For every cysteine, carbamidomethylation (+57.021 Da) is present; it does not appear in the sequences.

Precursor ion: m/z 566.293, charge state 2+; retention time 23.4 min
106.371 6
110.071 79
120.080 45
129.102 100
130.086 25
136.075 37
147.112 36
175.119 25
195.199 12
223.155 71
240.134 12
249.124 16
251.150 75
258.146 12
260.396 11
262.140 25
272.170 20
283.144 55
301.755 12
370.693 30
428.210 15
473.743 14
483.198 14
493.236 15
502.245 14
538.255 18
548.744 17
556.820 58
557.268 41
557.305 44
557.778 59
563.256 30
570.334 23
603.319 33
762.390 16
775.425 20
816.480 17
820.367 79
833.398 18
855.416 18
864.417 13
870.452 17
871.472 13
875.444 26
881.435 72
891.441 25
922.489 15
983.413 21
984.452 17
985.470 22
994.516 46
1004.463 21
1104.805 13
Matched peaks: y1 +K at 147.112 | y2 +D at 262.140 | y4 +FE at 538.255 | y7 +TNK at 881.435 | y8 +L at 994.516 | b2 +HL at 251.150 | b7 at 870.452 | b8 +D at 985.470 | b8(2+) at 493.236 | y1-H2O at 129.102 | y1-NH3 at 130.086 | y7-NH3 at 864.417 | a2 at 223.155 | precursor-NH3(2+) at 557.778 | imm H at 110.071 | imm F at 120.080
Candidate peptides:
- HLTNKFEDK - 0.98
PTMs: none; Formula: C50H78N14O16; Monoisotopic mass: 1130.5720 Da; Matched intensity: 45%; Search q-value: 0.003; Protein: Protein disulfide-isomerase A3 (PDIA3, P30101); Position in protein: 210-218

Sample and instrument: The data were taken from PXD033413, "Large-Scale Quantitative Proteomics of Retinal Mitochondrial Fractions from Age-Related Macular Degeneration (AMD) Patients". The sample was obtained from Homo sapiens. Experimental condition: material: retinal pigment epithelium, organelle-enriched fraction; clinical group: early AMD (Minnesota Grading System stage 2). Digested with trypsin. Instrument = Orbitrap Fusion Lumos.